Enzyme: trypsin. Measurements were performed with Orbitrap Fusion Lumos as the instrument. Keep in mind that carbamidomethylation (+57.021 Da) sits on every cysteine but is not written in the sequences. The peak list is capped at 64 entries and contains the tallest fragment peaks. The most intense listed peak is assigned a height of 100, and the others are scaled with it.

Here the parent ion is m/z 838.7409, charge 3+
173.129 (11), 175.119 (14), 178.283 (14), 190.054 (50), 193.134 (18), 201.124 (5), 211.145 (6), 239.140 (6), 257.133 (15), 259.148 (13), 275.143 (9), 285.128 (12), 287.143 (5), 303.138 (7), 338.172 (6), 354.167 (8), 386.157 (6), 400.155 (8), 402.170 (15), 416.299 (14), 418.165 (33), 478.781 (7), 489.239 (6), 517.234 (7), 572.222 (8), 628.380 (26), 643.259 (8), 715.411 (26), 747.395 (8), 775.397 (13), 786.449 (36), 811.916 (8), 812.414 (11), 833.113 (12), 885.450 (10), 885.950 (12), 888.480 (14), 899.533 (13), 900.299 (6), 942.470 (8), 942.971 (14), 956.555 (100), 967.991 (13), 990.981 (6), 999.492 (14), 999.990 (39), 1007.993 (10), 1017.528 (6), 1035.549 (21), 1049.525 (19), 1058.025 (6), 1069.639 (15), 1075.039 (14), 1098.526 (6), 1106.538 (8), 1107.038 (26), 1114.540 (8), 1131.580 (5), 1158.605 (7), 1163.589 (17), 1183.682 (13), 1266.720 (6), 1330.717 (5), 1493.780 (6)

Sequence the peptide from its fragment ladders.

For the precursor at m/z 838.7409 in charge state 3+, the neutral mass is 2513.201 Da.

With water plus a proton (19.018) as the starting point, the y ladder from the C-terminus reads:
y1 175.119: +156.101 = R
y3 416.299: +241.180 = a gap that fits K + L/I (order open)
y5 628.380: +212.081 = a gap that fits D + P (order open)
y6 715.411: +87.031 = S
y7 786.449: +71.038 = A
y8 899.533: +113.084 = L/I
y9 956.555: +57.022 = G
y10 1069.639: +113.084 = L/I
y11 1183.682: +114.043 = N
y12 1330.717: +147.035 = M(+15.99)
y13 1493.780: +163.063 = Y
The whole peptide (MH+) lies 1020.43 above the last y ion, matching an unassigned stretch

b-ion series, N-terminus onward, starting at 1.007 (a proton):
b1 190.054: +189.047 = M(+15.99) with the terminal +42.01
b2 303.138: +113.084 = L/I
b3 418.165: +115.027 = D
b4 517.234: +99.069 = V

Across the two ladders, b 517.234 to the complement of y 1493.780: 504.20 = an unassigned stretch

Sequence with mass gaps: [+42.0106]-M[+15.9949]LDV[504.20]YM[+15.9949]NLGLAS[212.081][241.180]R. I and L are not distinguished.

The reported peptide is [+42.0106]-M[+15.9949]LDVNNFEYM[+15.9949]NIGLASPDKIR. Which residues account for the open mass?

NNFE weighs 504.197, for the gap of 504.20.
PD weighs 212.080, for the gap of 212.081.
KI weighs 241.179, for the gap of 241.180.
Its calculated mass is 2513.193 Da, and the precursor gives 2513.201.

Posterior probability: 99%
Peak labels:
y1	175.119
b1	190.054
b2-64	239.140
a2	275.143
b2-18	285.128
b2	303.138
b3-64	354.167
b3-18	400.155
y3	416.299
b3	418.165
y9^2	478.781
a4	489.239
b4	517.234
y5	628.380
y6	715.411
y13^2	747.395
y7	786.449
y14^2	811.916
y14^2 isotope	812.414
y15^2	885.450
y15^2 isotope	885.950
y8	899.533
y16^2	942.470
y16^2 isotope	942.971
y9	956.555
y17-17^2	990.981
y17^2	999.492
y10	1069.639
y19^2	1106.538
y11	1183.682
y12-64	1266.720
y12	1330.717
y13	1493.780